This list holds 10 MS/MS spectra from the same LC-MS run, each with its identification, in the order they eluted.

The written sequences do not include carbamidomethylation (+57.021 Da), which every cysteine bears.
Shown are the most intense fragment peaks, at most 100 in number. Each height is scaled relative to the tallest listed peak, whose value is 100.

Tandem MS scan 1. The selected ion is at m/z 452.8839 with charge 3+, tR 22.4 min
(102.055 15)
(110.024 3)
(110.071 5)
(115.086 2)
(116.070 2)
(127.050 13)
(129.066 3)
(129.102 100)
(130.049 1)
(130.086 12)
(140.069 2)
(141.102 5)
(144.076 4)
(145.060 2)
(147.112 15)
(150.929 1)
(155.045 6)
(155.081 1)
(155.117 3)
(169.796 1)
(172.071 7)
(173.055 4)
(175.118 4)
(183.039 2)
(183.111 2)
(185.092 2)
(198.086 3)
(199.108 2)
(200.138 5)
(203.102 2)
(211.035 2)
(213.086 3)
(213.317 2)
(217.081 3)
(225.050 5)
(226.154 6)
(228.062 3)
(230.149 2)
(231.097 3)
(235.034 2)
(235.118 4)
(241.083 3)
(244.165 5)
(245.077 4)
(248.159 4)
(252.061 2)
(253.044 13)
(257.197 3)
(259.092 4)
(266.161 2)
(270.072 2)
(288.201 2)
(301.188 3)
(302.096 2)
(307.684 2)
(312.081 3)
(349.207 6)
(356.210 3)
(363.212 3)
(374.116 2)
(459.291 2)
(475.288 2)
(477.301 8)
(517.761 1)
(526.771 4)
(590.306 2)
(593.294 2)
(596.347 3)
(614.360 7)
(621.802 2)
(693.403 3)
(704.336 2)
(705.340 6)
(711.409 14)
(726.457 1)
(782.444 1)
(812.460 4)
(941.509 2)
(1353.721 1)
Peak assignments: 102.06 is immonium E | 110.07 is immonium H | 116.07 is y2-NH3^2 | 129.10 is y1-H2O | 130.09 is y1-NH3 | 144.08 is a2 | 147.11 is y1 | 155.05 is b2-NH3 | 172.07 is b2 | 230.15 is y2-H2O | 248.16 is y2 | 270.07 is b3-NH3 | 302.10 is internal GDE | 307.68 is y5^2 | 349.21 is y3 | 356.21 is y6^2 | 363.21 is internal PHK | 374.12 is internal DEE | 459.29 is y4-H2O | 477.30 is y4 | 526.77 is y9-H2O^2 | 593.29 is y10^2 | 596.35 is y5-H2O | 614.36 is y5 | 621.80 is y11^2 | 693.40 is y6-H2O | 711.41 is y6 | 812.46 is y7 | 941.51 is y8
Possible peptides:
1. NGDEETPHKTTK | almost certain, 99%
From protein: Protein O-mannosyl-transferase TMTC3 (TMTC3, Q6ZXV5)

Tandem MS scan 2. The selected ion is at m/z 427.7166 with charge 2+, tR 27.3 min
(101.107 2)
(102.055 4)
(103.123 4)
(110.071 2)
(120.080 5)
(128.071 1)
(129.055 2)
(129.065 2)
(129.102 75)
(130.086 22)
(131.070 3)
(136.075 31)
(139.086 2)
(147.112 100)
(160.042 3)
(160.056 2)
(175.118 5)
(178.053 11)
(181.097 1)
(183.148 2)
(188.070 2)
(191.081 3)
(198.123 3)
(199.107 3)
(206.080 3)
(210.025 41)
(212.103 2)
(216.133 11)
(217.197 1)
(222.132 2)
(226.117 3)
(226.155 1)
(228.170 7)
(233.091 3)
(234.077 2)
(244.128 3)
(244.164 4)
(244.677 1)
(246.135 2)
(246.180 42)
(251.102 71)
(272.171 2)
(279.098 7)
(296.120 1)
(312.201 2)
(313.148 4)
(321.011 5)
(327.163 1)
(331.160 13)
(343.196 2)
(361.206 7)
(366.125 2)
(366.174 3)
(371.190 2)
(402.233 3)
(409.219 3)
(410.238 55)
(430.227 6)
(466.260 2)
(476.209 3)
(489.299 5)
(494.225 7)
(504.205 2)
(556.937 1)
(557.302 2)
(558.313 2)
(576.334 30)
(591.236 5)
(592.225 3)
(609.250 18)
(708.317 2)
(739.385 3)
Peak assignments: 101.11 is immonium K | 129.10 is y1-H2O | 130.09 is y1-NH3 | 136.08 is immonium Y | 147.11 is y1 | 198.12 is internal SK-H2O | 216.13 is internal SK | 228.17 is y2-H2O | 244.13 is internal KD | 246.18 is y2 | 251.10 is a2 | 279.10 is b2 | 296.12 is b5-H2O^2 | 313.15 is internal SKD-H2O | 331.16 is internal SKD | 343.20 is y3-H2O | 361.21 is y3 | 366.13 is b3 | 430.23 is internal SKDV | 476.21 is b4-H2O | 489.30 is y4 | 494.23 is b4 | 558.31 is y5-H2O | 576.33 is y5 | 591.24 is b5-H2O | 592.23 is b5-NH3 | 609.25 is b5 | 708.32 is b6 | 739.39 is y6
Possible peptides:
1. DYSKDVK | almost certain, 99%
From protein: E3 ubiquitin-protein ligase RBBP6 (RBBP6, Q7Z6E9)

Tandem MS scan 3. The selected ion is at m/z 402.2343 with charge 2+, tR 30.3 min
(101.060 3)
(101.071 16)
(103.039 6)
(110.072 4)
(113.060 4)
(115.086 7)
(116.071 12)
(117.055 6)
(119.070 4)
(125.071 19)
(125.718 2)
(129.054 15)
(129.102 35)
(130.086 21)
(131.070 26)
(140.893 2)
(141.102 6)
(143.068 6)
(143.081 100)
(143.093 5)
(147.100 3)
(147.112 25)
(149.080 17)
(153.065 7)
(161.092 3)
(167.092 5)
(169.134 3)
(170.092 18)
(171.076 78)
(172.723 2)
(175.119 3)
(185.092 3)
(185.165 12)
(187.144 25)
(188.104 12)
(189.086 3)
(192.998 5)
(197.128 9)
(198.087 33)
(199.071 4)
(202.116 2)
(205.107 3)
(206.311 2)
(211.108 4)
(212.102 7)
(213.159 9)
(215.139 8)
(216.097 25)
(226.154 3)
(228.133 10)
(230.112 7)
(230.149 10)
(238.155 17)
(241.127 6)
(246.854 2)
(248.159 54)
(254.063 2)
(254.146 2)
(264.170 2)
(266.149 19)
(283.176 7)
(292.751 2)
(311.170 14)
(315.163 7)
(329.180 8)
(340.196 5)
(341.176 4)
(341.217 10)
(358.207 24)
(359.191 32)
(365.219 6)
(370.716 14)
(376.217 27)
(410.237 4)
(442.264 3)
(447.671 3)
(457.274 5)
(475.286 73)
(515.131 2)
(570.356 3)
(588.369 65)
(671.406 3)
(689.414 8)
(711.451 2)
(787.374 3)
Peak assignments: 101.07 is immonium Q | 129.10 is y1-H2O | 130.09 is y1-NH3 | 147.11 is y1 | 188.10 is a2 | 198.09 is b2-H2O | 199.07 is b2-NH3 | 216.10 is b2 | 311.17 is b3-H2O | 329.18 is b3 | 442.26 is b4 | 457.27 is y4-H2O | 475.29 is y4 | 570.36 is y5-H2O | 588.37 is y5 | 671.41 is y6-H2O | 689.41 is y6
Possible peptides:
1. NTLLQSK | highly likely, 95%
From protein: Testis-specific basic protein Y 2 (BPY2, O14599)

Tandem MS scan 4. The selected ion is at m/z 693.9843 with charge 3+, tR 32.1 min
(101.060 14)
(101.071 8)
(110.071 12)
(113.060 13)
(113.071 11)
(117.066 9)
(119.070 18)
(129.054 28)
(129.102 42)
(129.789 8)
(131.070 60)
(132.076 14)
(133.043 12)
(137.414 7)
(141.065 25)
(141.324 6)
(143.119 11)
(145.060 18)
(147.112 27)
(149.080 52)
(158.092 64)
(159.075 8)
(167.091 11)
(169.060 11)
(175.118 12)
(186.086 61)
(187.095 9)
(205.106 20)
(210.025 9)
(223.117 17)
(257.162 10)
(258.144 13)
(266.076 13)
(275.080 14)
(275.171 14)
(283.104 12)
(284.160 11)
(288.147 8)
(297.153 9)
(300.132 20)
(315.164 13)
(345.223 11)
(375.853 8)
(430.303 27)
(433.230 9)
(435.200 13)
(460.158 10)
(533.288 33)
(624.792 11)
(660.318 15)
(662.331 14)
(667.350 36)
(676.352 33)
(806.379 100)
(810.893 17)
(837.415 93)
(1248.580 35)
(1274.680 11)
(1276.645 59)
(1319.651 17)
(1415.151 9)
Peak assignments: 101.07 is immonium Q | 129.10 is y1-H2O | 133.04 is immonium C(cam) | 147.11 is y1 | 158.09 is a2 | 169.06 is b2-NH3 | 186.09 is b2 | 257.16 is y2-H2O | 258.14 is y2-NH3 | 275.17 is y2 | 283.10 is b3-NH3 | 300.13 is b3 | 435.20 is y3 | 460.16 is b4 | 624.79 is y10^2 | 660.32 is y11^2 | 810.89 is y14^2 | 1248.58 is y10
Possible peptides:
1. NANCTTVAPGRTECICQK | highly likely, 90%
From protein: Stabilin-2 (STAB2, Q8WWQ8)

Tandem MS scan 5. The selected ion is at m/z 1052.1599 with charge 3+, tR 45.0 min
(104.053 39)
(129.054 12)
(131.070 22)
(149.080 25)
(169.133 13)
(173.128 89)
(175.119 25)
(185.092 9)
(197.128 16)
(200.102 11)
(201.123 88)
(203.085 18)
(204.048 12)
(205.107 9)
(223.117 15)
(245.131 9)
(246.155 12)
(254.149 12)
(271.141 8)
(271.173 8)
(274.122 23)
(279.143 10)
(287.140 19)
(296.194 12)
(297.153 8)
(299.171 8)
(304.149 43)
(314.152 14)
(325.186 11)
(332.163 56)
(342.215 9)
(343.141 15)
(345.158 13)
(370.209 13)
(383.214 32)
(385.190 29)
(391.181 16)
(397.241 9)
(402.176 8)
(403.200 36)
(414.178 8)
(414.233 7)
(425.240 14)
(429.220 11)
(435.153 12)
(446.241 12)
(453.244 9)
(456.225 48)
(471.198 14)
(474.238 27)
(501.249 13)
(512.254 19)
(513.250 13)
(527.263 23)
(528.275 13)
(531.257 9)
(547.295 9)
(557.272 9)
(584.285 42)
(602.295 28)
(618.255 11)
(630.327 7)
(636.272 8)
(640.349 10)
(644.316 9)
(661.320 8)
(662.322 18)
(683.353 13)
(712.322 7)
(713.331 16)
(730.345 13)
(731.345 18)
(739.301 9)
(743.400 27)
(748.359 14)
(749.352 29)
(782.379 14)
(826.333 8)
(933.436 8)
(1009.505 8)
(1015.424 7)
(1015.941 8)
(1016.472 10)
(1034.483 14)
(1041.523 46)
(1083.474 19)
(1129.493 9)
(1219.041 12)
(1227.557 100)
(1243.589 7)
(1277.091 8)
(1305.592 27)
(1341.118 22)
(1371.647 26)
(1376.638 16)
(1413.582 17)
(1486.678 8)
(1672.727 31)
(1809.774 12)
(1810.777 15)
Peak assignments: 104.05 is immonium M | 169.13 is internal VP-CO | 173.13 is a2 | 175.12 is y1 | 197.13 is internal VP | 200.10 is internal AAG | 201.12 is b2 | 203.09 is internal MA | 245.13 is internal IM | 246.16 is y2 | 254.15 is internal GVP | 271.14 is internal AAAG | 274.12 is internal CL | 296.19 is internal VPV | 299.17 is internal AAGV | 314.15 is b3-H2O | 325.19 is internal AGVP | 332.16 is b3 | 345.16 is internal MAAA | 383.21 is y3 | 385.19 is b4-H2O | 402.18 is internal QCL | 403.20 is b4 | 425.24 is internal PVVE | 446.24 is a5 | 456.23 is b5-H2O | 474.24 is b5 | 512.25 is y4 | 527.26 is b6-H2O | 531.26 is internal CLKE | 584.29 is b7-H2O | 602.30 is b7 | 640.35 is y5 | 683.35 is b8-H2O | 1041.52 is y8 | 1129.49 is y19^2 | 1219.04 is y21-NH3^2 | 1227.56 is y21^2 | 1243.59 is y10 | 1277.09 is y22^2 | 1305.59 is y23^2 | 1341.12 is y24^2 | 1371.65 is y11 | 1376.64 is y25^2 | 1486.68 is y12 | 1672.73 is y14 | 1809.77 is y15 | 1810.78 is y15 isotope
Possible peptides:
1. SIMAAAGVPVVEGYHGEDQSDQCLKEHAR | almost certain, 99%
From protein: Methylcrotonoyl-CoA carboxylase subunit alpha, mitochondrial (MCCC1, Q96RQ3)

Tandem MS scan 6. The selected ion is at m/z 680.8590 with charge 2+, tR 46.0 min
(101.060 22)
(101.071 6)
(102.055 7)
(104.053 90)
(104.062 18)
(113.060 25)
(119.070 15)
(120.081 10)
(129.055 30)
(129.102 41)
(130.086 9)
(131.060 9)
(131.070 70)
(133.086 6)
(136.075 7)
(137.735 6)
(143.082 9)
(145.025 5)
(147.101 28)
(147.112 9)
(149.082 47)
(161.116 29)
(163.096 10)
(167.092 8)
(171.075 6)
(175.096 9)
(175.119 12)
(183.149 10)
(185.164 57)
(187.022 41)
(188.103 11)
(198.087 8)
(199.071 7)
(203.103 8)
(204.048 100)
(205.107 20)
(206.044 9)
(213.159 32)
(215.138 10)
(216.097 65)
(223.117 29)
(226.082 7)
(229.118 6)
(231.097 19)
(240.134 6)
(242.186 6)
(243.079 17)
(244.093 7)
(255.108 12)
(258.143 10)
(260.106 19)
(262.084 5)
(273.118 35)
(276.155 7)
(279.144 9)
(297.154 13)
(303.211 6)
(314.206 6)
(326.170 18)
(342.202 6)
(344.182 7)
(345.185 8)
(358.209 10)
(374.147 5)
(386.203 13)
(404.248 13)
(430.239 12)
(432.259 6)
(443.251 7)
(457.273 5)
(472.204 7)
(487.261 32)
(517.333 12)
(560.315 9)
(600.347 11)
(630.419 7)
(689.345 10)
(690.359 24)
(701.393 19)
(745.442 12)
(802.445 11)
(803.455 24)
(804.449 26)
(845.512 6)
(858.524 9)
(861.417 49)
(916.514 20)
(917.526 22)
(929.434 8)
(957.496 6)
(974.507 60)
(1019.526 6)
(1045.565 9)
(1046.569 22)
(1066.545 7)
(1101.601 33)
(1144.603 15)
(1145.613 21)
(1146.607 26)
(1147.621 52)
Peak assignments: 101.07 is immonium Q | 102.06 is immonium E | 104.05 is immonium M | 129.10 is y1-H2O | 130.09 is y1-NH3 | 147.11 is y1 | 243.08 is b2-NH3 | 258.14 is y2-H2O | 260.11 is b2 | 276.16 is y2 | 374.15 is b3 | 404.25 is y3 | 517.33 is y4 | 630.42 is y5 | 745.44 is y6 | 858.52 is y7 | 1101.60 is y9
Possible peptides:
1. MQNELDILKEK | highly likely, 90%
From protein: Isoform 4 of Inhibitor of nuclear factor kappa-B kinase-interacting protein (IKBIP, Q70UQ0-4)
Another precursor seems to contribute: NTGIICTIGPASR (2+, m/z 680.36): 175.12 is y1 | 216.10 is b2 | 273.12 is b3 | 386.20 is b4 | 430.24 is y4 | 487.26 is y5 | 600.35 is y6 | 701.39 is y7 | 861.42 is y8 | 974.51 is y9 | 1144.60 is y11

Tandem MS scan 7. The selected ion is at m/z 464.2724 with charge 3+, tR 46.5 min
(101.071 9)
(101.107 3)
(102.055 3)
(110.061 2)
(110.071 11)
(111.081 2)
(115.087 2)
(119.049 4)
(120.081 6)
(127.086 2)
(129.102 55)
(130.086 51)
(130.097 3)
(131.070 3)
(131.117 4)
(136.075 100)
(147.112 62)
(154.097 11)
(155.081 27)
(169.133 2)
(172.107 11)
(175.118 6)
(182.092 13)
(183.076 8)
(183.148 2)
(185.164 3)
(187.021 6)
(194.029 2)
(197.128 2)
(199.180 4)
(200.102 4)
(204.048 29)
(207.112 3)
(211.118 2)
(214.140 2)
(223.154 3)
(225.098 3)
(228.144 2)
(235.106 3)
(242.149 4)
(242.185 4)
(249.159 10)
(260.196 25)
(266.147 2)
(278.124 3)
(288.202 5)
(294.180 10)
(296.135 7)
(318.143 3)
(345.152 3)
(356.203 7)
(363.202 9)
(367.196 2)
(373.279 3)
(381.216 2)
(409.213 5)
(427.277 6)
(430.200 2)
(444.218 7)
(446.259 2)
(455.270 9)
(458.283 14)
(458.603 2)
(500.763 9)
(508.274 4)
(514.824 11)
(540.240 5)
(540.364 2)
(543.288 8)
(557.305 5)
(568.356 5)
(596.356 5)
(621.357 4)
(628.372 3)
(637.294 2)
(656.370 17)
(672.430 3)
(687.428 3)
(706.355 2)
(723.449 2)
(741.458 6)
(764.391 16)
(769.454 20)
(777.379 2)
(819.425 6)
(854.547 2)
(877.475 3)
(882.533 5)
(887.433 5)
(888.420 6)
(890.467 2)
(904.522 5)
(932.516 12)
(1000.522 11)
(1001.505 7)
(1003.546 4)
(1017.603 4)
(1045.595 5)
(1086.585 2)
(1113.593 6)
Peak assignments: 101.07 is a1 | 101.11 is immonium K | 102.06 is immonium E | 129.10 is y1-H2O | 130.09 is y1-NH3 | 136.08 is immonium Y | 147.11 is y1 | 172.11 is a2 | 182.09 is b2-H2O | 183.08 is b2-NH3 | 200.10 is b2 | 207.11 is internal AY-CO | 235.11 is internal AY | 242.19 is y2-H2O | 260.20 is y2 | 345.15 is b3-H2O | 373.28 is y3 | 430.20 is internal SRGE | 444.22 is b8-H2O^2 | 458.28 is y8^2 | 500.76 is b9-H2O^2 | 514.82 is y9^2 | 557.31 is b10-H2O^2 | 596.36 is y10^2 | 672.43 is y6 | 887.43 is b8-H2O | 888.42 is b8-NH3 | 1000.52 is b9-H2O | 1001.51 is b9-NH3 | 1113.59 is b10-H2O
Possible peptides:
1. QAYISRGELLLK | almost certain, 99%
From protein: Protein O-mannosyl-transferase TMTC3 (TMTC3, Q6ZXV5)

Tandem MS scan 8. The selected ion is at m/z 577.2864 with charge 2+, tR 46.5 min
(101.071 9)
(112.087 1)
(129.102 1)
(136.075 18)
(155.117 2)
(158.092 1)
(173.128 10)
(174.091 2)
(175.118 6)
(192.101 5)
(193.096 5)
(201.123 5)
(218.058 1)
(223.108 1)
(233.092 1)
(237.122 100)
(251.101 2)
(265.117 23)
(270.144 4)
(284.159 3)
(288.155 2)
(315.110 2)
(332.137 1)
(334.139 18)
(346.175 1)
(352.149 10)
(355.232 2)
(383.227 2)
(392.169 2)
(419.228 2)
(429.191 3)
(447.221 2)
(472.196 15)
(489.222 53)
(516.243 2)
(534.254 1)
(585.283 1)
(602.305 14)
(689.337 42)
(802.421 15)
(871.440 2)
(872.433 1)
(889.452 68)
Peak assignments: 112.09 is immonium R-NH3 | 136.08 is immonium Y | 158.09 is y1-NH3 | 173.13 is internal SL-CO | 175.12 is y1 | 201.12 is internal SL | 218.06 is internal GC | 223.11 is internal YS-CO | 233.09 is internal YS-H2O | 237.12 is a2 | 251.10 is internal YS | 265.12 is b2 | 270.14 is internal SLS-H2O | 288.16 is internal SLS | 315.11 is internal PGC | 334.14 is b3-H2O | 352.15 is b3 | 392.17 is y3 | 447.22 is b4-H2O | 472.20 is y4-NH3 | 489.22 is y4 | 534.25 is b5-H2O | 585.28 is y5-NH3 | 602.31 is y5 | 689.34 is y6 | 802.42 is y7 | 871.44 is y8-H2O | 872.43 is y8-NH3 | 889.45 is y8
Possible peptides:
1. TYSLSLPGCR | almost certain, 99%
From protein: Stabilin-2 (STAB2, Q8WWQ8)

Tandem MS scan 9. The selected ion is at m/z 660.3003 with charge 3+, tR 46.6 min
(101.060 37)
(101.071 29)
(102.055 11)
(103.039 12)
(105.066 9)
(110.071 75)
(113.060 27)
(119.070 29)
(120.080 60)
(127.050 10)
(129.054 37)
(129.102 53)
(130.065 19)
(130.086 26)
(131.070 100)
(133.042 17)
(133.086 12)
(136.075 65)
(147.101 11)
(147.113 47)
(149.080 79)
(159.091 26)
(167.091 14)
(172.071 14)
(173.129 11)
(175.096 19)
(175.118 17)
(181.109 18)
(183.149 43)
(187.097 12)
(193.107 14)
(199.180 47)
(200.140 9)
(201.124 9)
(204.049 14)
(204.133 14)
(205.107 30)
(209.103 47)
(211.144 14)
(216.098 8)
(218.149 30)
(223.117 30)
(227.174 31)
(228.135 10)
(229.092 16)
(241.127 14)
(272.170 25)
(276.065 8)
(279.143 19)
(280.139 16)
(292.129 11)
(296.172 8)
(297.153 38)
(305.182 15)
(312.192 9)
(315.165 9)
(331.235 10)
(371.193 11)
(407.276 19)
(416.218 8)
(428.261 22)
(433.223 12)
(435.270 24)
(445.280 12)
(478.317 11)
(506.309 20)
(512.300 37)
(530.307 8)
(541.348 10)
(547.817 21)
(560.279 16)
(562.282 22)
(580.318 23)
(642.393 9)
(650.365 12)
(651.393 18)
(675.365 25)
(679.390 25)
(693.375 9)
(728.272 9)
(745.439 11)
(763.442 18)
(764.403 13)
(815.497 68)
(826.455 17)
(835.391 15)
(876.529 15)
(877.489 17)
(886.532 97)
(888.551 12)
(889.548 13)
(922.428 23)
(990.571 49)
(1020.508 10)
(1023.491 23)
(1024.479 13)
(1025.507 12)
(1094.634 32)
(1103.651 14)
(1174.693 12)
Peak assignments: 101.07 is immonium Q | 102.06 is immonium E | 129.10 is y1-H2O | 130.09 is y1-NH3 | 133.04 is immonium C(cam) | 147.11 is y1 | 172.07 is b2 | 204.13 is y2 | 229.09 is b3 | 305.18 is y3 | 416.22 is y4-NH3 | 560.28 is y10-NH3^2 | 562.28 is y5 | 675.37 is y6 | 728.27 is b7-H2O | 835.39 is y7 | 922.43 is y8 | 1023.49 is y9
Possible peptides:
1. GNGIDCEPITSCLEQTGK | highly likely, 90%
From protein: Stabilin-2 (STAB2, Q8WWQ8)
Another precursor seems to contribute: LIAHAGSLLNLAK (2+, m/z 660.90): 218.15 is y2 | 227.17 is b2 | 331.24 is y3 | 435.27 is b4 | 506.31 is b5 | 650.37 is b7 | 763.44 is b8 | 815.50 is y8 | 876.53 is b9 | 886.53 is y9 | 990.57 is b10 | 1094.63 is y11 | 1103.65 is b11 | 1174.69 is b12

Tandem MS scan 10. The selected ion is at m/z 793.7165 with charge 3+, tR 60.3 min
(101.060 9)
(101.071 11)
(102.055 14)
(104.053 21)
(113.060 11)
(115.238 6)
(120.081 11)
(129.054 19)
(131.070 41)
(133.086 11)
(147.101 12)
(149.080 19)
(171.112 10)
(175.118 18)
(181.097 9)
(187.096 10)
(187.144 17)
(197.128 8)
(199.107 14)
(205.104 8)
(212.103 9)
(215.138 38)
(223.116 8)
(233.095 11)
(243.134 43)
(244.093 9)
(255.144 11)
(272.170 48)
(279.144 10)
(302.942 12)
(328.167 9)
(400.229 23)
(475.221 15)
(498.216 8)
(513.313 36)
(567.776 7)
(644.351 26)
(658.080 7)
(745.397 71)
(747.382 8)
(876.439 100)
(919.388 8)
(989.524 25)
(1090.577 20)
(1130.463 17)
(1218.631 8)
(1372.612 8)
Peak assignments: 101.07 is immonium Q | 102.06 is immonium E | 104.05 is immonium M | 120.08 is immonium F | 171.11 is internal PT-CO | 175.12 is y1 | 181.10 is internal PT-H2O | 199.11 is internal PT | 215.14 is a2 | 233.10 is internal MT | 243.13 is b2 | 244.09 is internal NE | 255.14 is y2-NH3 | 272.17 is y2 | 400.23 is y3 | 513.31 is y4 | 644.35 is y5 | 745.40 is y6 | 876.44 is y7 | 989.52 is y8 | 1090.58 is y9 | 1218.63 is y10
Possible peptides:
1. LEPTFESNNEQTIMTMLQPR | almost certain, 99%
From protein: Stabilin-2 (STAB2, Q8WWQ8)

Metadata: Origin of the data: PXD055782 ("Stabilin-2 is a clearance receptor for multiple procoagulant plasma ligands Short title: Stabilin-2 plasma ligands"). The sample was obtained from Homo sapiens. Streptavidin bead pull-down of biotinylated proteins, on-bead DTT reduction, chloroacetamide alkylation, trypsin digestion, C18 desalting; nano-LC on 50 cm PepMap C18, 180 min gradient, Q Exactive HF data-dependent MS/MS. Conditions of this sample: material: cultured cells incubated with human plasma; treatment: human plasma and biotin (TurboID proximity labeling); extract: streptavidin pull-down of biotinylated proteins. Peptides were produced with trypsin as the protease. Fragmentation | HCD.